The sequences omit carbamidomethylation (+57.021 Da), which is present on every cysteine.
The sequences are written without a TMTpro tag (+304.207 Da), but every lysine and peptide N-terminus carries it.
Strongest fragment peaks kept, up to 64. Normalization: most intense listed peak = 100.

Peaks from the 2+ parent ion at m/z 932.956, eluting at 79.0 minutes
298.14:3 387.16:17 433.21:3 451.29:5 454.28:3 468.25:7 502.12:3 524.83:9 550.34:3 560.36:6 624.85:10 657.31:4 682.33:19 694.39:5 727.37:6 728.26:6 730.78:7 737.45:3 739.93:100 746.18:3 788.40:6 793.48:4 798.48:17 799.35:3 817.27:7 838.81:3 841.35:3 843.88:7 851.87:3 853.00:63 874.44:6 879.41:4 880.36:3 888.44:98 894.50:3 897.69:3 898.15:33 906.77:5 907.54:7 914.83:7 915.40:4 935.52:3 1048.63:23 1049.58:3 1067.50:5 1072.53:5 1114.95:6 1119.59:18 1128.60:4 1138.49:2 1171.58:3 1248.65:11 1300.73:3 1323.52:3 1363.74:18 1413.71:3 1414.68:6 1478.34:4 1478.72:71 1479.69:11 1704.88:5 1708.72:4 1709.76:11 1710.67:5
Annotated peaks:
- y4, 387.16
- y5, 502.12
- y7, 746.18
- y8, 817.27
- y10, 1067.50
- y11, 1138.49
- b1, 433.21
- b3, 727.37
- b4, 798.48
- b5, 935.52
- b6, 1048.63
- b7, 1119.59
- b8, 1248.65
- b8^2+, 624.85
- b9, 1363.74
- b9^2+, 682.33
- b10, 1478.72
- b10^2+, 739.93
- b12, 1704.88
- b12^2+, 853.00
- b13^2+, 888.44
- y13-H2O, 1414.68
- a5, 907.54
- b10 M+1, 1479.69
ID: QFFAHLAEDDPEAA (confident)
Mods: only the fixed ones
Calculated mass: 1863.8964 Da
Matched intensity: 71%
Backbone bonds with an ion: 11 of 13
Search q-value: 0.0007
From protein: O-methyltransferase (KY5_6672c, A0A291QIR9)
Protein positions: 137-150
Neutral mass: 1863.897 Da
Specificity: one end was not made by the enzyme
Residues whose order the peaks leave open: P11-E12

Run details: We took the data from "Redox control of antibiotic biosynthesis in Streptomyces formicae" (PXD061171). Organism of origin: Streptomyces formicae. Sample conditions: material: whole-cell biomass; medium: SFM agar; time: 5 days growth. Proteolysis: trypsin. MS instrument: Orbitrap Eclipse | fragmentation: CID. Fragment m/z values are accurate only to about 0.5.